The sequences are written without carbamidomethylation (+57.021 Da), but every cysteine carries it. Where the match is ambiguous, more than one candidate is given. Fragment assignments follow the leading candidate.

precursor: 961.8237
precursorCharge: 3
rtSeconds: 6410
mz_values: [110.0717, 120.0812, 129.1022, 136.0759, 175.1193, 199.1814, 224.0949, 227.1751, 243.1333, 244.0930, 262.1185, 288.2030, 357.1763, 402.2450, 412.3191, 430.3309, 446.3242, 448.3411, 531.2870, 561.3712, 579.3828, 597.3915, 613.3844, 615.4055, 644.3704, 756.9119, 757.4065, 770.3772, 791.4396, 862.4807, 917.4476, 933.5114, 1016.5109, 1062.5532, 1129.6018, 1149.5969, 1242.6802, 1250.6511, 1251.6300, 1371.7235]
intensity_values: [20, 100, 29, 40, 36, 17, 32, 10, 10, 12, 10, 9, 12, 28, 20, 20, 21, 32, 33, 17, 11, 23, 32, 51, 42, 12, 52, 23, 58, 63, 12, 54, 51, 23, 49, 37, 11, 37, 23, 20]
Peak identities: 175.1193 is y1 +R; 288.2030 is y2 +L; 402.2450 is y3 +N; 531.2870 is y4 +E; 644.3704 is y5 +I; 791.4396 is y6 +F; 862.4807 is y7 +A; 933.5114 is y8 +A; 1062.5532 is y9 +E; 1149.5969 is y10 +S; 1250.6511 is y11 +T; 770.3772 is b7; 917.4476 is b8 +F; 1016.5109 is b9 +V; 1129.6018 is b10 +L; 1242.6802 is b11 +L; 1371.7235 is b12 +E; 199.1814 is int(LL-CO); 227.1751 is int(LL); 243.1333 is int(LE); 244.0930 is int(QD); 357.1763 is int(IEN); 120.0812 is immonium F
Hits:
  DRVGVQDFVLLEN(+0.98)FTSEAAFIENLR: strong
  DRVGVQDFVLLENFTSEAAFIENLR as its M+1 isotope: very weak
A deamidated peptide is hard to tell from a heavier isotope of the unmodified one.
Modified residues: deamidation on N13 | Monoisotopic mass: 2882.4450 Da | Error: +1.5 ppm | Measured neutral mass: 2882.449 Da | Stretches of unproven order: D1-D7, N13-F14

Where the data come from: Taxonomy: Homo sapiens. Sample conditions: material: colon tissue; method: LC-MS/MS, Q Exactive HF. The digestion used trypsin. Fragmentation was carried out by HCD.